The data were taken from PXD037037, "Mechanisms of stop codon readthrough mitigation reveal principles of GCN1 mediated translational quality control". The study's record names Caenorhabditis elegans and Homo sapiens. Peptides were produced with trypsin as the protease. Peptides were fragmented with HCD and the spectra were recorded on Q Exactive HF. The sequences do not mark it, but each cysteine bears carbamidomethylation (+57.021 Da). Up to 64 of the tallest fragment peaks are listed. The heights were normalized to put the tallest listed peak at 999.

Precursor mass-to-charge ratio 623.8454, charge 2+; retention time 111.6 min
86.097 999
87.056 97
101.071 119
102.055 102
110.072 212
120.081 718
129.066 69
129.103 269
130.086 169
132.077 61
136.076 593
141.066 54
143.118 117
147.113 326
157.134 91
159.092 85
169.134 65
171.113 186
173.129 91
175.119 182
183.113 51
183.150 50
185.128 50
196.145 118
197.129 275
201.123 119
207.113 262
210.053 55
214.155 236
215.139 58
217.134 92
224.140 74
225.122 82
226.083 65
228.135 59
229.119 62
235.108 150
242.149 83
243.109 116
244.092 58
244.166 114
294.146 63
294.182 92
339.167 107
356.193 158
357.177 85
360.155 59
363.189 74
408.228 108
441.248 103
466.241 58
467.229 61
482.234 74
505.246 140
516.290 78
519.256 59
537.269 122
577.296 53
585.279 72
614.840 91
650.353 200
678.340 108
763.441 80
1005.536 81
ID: QLNQIIENFK (prob. 0.99)
Chemical formula: C56H91N15O17
Theoretical neutral mass: 1245.6717 Da
Error: +3.6 ppm
Intensity explained: 54%
Backbone bonds with an ion: 8 of 9
Source protein: Nuclear RNA export factor 1 (nxf-1, Q9XVS7)
Position in protein: 119-128
Taxon: Caenorhabditis elegans
Fragment annotation: 147.113 [y1 +K]; 294.182 [y2 +F]; 408.228 [y3 +N]; 537.269 [y4 +E]; 650.353 [y5 +I]; 763.441 [y6 +I]; 1005.536 [y8 +NQ]; 242.149 [b2 +QL]; 356.193 [b3 +N]; 129.103 [y1-H2O]; 130.086 [y1-NH3]; 519.256 [y4-H2O]; 224.140 [b2-H2O]; 225.122 [b2-NH3]; 339.167 [b3-NH3]; 466.241 [b4-H2O]; 467.229 [b4-NH3]; 101.071 [a1]; 214.155 [a2]; 614.840 [precursor-H2O²⁺]; 226.083 [EN-H2O internal]; 228.135 [LN internal]; 243.109 [NQ internal]; 244.092 [EN internal]; 357.177 [IEN internal]; 86.097 [immonium L/I]; 87.056 [immonium N]; 102.055 [immonium E]; 120.081 [immonium F]